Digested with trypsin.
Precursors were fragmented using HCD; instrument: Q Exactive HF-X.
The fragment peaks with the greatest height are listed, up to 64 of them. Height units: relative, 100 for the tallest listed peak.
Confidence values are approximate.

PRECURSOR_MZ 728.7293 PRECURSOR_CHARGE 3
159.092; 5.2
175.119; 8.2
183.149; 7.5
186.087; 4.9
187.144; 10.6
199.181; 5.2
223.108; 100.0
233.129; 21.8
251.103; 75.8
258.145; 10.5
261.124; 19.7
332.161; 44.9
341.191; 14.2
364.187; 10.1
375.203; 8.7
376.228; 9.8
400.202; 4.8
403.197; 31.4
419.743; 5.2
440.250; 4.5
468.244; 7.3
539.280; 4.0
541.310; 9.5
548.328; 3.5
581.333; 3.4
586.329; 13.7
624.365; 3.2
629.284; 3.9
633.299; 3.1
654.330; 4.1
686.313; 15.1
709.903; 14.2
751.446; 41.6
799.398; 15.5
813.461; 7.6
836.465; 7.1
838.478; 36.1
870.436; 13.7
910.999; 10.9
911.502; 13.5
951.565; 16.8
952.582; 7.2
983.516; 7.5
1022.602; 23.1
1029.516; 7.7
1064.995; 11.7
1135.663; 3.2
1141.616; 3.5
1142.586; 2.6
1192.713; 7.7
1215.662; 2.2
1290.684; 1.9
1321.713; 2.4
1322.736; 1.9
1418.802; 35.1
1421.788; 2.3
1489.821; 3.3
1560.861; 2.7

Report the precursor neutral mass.
(m/z − 1.00728) × 3 = 2183.166 Da.

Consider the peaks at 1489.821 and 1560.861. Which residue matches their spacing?
gap=71.040; residue=alanine (A); residue mass=71.037

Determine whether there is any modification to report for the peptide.
None to report.

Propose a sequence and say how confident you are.
SYLPYAAPEGIALSPLSLHGK - 99%

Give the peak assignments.
223.11 (a2), 233.13 (PY-28 internal), 251.10 (b2), 261.12 (PY internal), 332.16 (PYA internal), 341.19 (y3), 364.19 (b3), 376.23 (y7^2), 403.20 (PYAA internal), 419.74 (y8^2), 468.24 (PEGIA internal), 541.31 (y5), 581.33 (PEGIAL internal), 709.90 (y14^2), 751.45 (y7), 838.48 (y8), 911.00 (y18^2), 911.50 (y18^2 isotope), 951.57 (y9), 1022.60 (y10), 1192.71 (y12), 1418.80 (y14), 1489.82 (y15), 1560.86 (y16)

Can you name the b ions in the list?
b2 and b3.

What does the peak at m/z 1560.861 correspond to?
m/z 1560.861 is y16: the last 16 residues (AAPEGIALSPLSLHGK), charge 1+.

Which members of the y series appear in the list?
y3, y5, y7, y8, y9, y10, y12, y14, y15, y16 and y18.